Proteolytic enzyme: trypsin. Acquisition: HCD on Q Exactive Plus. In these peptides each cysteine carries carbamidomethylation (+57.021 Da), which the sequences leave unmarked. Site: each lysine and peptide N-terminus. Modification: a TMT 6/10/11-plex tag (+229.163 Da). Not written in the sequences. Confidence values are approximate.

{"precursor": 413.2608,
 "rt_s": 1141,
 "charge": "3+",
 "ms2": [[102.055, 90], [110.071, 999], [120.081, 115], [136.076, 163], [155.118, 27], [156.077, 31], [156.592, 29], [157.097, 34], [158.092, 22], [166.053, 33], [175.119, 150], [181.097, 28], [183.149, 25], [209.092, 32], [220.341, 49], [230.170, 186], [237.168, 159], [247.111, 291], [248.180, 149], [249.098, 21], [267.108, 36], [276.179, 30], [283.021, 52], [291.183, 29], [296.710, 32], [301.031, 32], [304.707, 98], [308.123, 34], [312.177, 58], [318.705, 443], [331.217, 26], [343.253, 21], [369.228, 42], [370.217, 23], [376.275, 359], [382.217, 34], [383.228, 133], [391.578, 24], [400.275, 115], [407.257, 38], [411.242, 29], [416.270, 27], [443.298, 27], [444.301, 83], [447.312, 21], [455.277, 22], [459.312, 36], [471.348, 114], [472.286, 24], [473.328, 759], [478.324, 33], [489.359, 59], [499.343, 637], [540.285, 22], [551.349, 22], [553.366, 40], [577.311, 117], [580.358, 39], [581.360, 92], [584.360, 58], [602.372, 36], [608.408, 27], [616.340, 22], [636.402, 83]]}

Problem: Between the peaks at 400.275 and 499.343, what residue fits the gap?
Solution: The interval measures 99.068 and matches valine (V), residue mass 99.068.

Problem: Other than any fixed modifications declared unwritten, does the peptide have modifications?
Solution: No, none.

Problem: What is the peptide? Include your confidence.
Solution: LGVHEPK
Estimated confidence: very strong
Next best: -

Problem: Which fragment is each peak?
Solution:
Imm-E: 102.06
Imm-H: 110.07
int(GV): 157.10
whole tag: 230.17
y2^2+: 237.17
int(HE-H2O): 249.10
int(HE): 267.11
b4^2+: 318.71
b1: 343.25
y4^2+: 370.22
y1: 376.28
b5^2+: 383.23
b2: 400.28
precursor-H2O^3+: 407.26
y5-NH3^2+: 411.24
a3: 471.35
y2: 473.33
b3: 499.34
y3-H2O: 584.36
y3: 602.37
a4: 608.41
b4: 636.40